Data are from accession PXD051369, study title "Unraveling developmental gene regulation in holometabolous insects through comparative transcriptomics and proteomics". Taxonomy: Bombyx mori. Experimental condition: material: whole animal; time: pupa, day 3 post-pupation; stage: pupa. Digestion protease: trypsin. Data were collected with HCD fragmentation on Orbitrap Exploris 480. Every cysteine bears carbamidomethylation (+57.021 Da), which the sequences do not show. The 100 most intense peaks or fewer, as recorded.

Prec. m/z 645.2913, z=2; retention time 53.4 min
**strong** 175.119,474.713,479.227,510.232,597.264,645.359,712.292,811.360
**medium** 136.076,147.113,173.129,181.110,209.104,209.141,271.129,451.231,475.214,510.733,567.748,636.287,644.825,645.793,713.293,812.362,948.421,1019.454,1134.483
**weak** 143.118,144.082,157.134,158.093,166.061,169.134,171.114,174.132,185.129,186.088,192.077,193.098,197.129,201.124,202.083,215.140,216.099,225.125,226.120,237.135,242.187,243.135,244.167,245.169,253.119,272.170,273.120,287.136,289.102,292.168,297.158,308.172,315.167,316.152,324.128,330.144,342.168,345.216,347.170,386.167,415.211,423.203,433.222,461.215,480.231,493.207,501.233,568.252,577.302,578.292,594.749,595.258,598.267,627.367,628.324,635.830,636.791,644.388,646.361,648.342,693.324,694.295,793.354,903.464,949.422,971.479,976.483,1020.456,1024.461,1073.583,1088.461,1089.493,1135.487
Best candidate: (ac)-LDAHVDSYGDR
Est. probability: 0.85
Formula: C54H80N16O21; Error: -0.3 ppm; Explained intensity: 67%; Backbone bonds with an ion: 9 of 10; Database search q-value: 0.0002; Order not fixed by the main ion series: G9-D10
Annotation:
ion	m/z
immonium Y	136.08
y1-NH3	158.09
y1	175.12
internal-AH-CO	181.11
internal-AH	209.10
internal-HV-CO	209.14
internal-HV	237.14
a2	243.14
b2-H2O	253.12
b2	271.13
y2-NH3	273.12
internal-AHV	308.17
y3-NH3	330.14
b3	342.17
y3	347.17
internal-DAHV	423.20
a4	451.23
b4-H2O	461.22
y8(2+)	474.71
y8(2+) isotope	475.21
b4	479.23
b4 isotope	480.23
y4-NH3	493.21
y4	510.23
y10(2+)	567.75
y10(2+) isotope	568.25
b5	578.29
y5	597.26
y5 isotope	598.27
parent-H2O(2+)	636.29
parent-H2O(2+) isotope	636.79
b6	693.32
y6	712.29
y6 isotope	713.29
y7-H2O	793.35
y7	811.36
y7 isotope	812.36
y8	948.42
y8 isotope	949.42
y9	1019.45
y9 isotope	1020.46
y10	1134.48
y10 isotope	1135.49